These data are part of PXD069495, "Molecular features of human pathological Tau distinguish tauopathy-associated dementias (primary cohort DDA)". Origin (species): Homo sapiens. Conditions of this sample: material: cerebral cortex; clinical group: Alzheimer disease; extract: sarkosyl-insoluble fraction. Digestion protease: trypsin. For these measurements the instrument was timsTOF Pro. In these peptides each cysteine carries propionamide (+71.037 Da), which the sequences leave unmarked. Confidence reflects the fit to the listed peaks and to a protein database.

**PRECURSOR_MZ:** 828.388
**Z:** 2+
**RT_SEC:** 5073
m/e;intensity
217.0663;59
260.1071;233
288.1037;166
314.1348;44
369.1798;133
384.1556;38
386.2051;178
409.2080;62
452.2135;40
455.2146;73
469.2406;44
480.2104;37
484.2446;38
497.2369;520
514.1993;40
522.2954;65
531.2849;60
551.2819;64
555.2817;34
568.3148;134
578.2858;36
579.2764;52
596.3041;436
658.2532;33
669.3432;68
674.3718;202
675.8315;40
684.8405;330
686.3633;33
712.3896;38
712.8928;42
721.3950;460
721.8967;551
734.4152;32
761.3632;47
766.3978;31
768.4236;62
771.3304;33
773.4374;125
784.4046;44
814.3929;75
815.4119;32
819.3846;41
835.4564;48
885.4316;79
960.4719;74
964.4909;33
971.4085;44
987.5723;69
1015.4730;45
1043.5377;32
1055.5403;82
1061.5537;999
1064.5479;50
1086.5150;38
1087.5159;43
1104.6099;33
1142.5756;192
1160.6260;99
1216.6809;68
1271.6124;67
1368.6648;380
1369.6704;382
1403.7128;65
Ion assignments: 409.2080 -> y3 +FDK, 522.2954 -> y4 +L, 814.3929 -> y6 +EY, 885.4316 -> y7 +A, 1055.5403 -> y9 +GL, 1142.5756 -> y10 +S, 1271.6124 -> y11 +E, 1368.6648 -> y12 +P, 684.8405 -> y12^2, 217.0663 -> b2 +(+27.99)-MG, 288.1037 -> b3 +A, 514.1993 -> b5 +PE, 658.2532 -> b7 +SG, 771.3304 -> b8 +L, 971.4085 -> b10 +AE, 675.8315 -> y12-H2O^2, 260.1071 -> a3, 819.3846 -> precursor-H2O^2, 314.1348 -> internal-PES, 1369.6704 -> y12 M+1
Proposed sequence: (+27.99)-MGAPESGLAEYLFDK (85%)
Molecular formula: C74H110N16O25S
Matched intensity: 31%
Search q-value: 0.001
From protein: Ferritin heavy chain (FTH1, P02794)
Species: Homo sapiens
Precursor neutral mass: 1654.761 Da